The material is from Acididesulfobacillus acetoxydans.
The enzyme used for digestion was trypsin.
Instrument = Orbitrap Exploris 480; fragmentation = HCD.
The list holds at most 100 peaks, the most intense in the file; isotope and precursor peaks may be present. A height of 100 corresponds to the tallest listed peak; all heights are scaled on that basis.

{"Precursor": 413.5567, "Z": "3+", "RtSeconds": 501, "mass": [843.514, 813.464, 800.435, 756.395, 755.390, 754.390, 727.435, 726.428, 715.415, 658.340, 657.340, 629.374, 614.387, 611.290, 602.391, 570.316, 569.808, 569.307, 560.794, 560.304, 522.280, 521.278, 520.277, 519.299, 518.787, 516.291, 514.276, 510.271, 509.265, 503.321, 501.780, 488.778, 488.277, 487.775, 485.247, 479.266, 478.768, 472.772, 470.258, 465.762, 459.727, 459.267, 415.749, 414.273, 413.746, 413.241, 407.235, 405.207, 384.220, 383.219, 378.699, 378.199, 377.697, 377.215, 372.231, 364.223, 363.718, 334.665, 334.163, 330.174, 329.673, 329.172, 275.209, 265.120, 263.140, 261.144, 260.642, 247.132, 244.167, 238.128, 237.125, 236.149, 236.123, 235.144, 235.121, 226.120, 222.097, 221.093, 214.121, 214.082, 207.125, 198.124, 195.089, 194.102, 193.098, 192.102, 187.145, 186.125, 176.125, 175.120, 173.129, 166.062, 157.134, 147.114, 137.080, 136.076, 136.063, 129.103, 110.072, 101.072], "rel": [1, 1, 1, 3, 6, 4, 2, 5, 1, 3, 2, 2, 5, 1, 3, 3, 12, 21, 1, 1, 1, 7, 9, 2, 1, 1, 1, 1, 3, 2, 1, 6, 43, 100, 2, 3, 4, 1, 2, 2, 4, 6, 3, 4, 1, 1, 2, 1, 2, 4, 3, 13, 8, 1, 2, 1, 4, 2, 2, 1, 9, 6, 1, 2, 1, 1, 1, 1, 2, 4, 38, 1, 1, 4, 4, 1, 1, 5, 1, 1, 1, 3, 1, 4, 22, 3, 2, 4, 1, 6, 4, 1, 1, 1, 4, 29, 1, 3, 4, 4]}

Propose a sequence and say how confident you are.
1. TYGSSPIRTTR: confident, 99%

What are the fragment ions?
* 175.12 = y1
* 377.22 = y3
* 372.23 = y6 2+
* 415.75 = y7 2+
* 459.27 = y8 2+
* 487.78 = y9 2+
* 569.31 = y10 2+
* 265.12 = b2
* 516.29 = y4-NH3
* 629.37 = y5-NH3
* 726.43 = y6-NH3
* 363.72 = y6-NH3 2+
* 813.46 = y7-NH3
* 407.24 = y7-NH3 2+
* 478.77 = y9-H2O 2+
* 560.30 = y10-H2O 2+
* 560.79 = y10-NH3 2+
* 237.13 = a2
* 136.08 = imm. Y
* 137.08 = imm. Y isotope
* 176.13 = y1 isotope
* 238.13 = a2 isotope
* 364.22 = y6-NH3 2+ isotope
* 479.27 = y9-H2O 2+ isotope
* 488.28 = y9 2+ isotope
* 488.78 = y9 2+ 2nd isotope
* 569.81 = y10 2+ isotope
* 727.44 = y6-NH3 isotope
Looks chimeric with: GYVYPHHHAR (3+, m/z 412.87): b2 221.09, y3 383.22, y4 520.28, y5 657.34, y6 754.39